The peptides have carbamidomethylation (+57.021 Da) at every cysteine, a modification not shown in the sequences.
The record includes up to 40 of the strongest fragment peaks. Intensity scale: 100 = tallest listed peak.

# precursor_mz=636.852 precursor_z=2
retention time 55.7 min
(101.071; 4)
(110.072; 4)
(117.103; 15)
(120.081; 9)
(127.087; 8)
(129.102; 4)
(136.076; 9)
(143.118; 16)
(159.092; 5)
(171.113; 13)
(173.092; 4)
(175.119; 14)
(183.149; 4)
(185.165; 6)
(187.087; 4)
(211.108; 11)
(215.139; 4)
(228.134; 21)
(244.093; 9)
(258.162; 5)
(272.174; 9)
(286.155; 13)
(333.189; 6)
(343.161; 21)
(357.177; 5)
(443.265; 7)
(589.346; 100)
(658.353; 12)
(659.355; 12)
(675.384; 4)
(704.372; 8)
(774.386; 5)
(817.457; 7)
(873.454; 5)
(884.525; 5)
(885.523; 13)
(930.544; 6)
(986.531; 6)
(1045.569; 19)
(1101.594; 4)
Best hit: VQDLLDPGIFR, probability 99%
PTMs: none | Formula: C58H93N15O17 | Calculated monoisotopic mass: 1271.6874 Da | Cleavages seen: 6 of 10 | Measured neutral mass: 1271.689 Da | Residues the ladder does not order: V1-Q2, P7-F10
Peak annotations:
y1 +R: 175.12
y5: 589.35
y6 +D: 704.37
y7 +L: 817.46
y8 +L: 930.54
y9 +D: 1045.57
b2 +VQ: 228.13
b3 +D: 343.16
b2-NH3: 211.11
internal GI-CO: 143.12
internal GI: 171.11
internal QD: 244.09
internal QDL: 357.18
imm(Q): 101.07
imm(F): 120.08

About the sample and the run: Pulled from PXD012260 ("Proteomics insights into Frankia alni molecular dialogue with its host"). This one is from Frankia alni ACN14a. Conditions of this sample: strain: ACN14a. The enzyme used for digestion was trypsin. These spectra were measured on Q Exactive.